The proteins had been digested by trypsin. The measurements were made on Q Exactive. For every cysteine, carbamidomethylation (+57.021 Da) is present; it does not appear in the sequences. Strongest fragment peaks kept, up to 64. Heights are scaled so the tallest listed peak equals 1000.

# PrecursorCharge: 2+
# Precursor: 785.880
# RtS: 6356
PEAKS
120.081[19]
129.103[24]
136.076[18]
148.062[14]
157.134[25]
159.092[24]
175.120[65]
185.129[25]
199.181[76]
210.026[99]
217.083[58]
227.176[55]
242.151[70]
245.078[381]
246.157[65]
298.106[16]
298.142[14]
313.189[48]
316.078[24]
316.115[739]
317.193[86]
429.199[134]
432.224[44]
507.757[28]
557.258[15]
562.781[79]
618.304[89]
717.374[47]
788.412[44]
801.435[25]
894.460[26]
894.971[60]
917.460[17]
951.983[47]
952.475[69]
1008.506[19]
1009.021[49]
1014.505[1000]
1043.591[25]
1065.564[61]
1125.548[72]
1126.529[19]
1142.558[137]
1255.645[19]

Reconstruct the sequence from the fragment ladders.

With m/z 785.880 and charge 2+, the precursor has a neutral mass of 1569.745 Da.

y series (read from the C-terminus; start 19.018, water plus a proton):
y1 175.120: +156.102 = R
y2 246.157: +71.037 = A
y3 317.193: +71.036 = A
y4 432.224: +115.031 = D
y5 618.304: +186.080 = W
y6 717.374: +99.070 = V
y7 788.412: +71.038 = A
y8 917.460: +129.048 = E
y9 1014.505: +97.045 = P
y10 1142.558: +128.053 = Q
y11 1255.645: +113.087 = L/I
Remainder from the last y ion to MH+: 315.11 = a gap consistent with E + W

b-ion series, N-terminus onward, starting at 1.007 (a proton):
b2 245.078: +244.071 = a gap consistent with D + E, or M(+15.99) + P
b3 316.115: +71.037 = A
b4 429.199: +113.084 = L/I
b5 557.258: +128.059 = Q

Reading, N- to C-terminus: <gap 244.071>ALQPEAVWDAAR (unresolved stretches are given as masses). Mass does not tell L from I, so L stands for either.

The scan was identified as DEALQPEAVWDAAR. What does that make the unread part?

244.071: DE, 244.070 by calculation
Calculated mass 1569.742 Da; observed 1569.745 Da.

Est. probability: 99%
Fragment ions: 157.134 [internal AL-CO], 159.092 [imm(W)], 175.120 [y1], 185.129 [internal AL], 217.083 [a2], 242.151 [internal LQ], 245.078 [b2], 246.157 [y2], 298.106 [b3-H2O], 298.142 [internal PEA], 313.189 [internal ALQ], 316.115 [b3], 317.193 [y3], 429.199 [b4], 432.224 [y4], 507.757 [y9++], 557.258 [b5], 562.781 [y10-H2O++], 618.304 [y5], 717.374 [y6], 788.412 [y7], 917.460 [y8], 1014.505 [y9], 1125.548 [y10-NH3], 1142.558 [y10], 1255.645 [y11]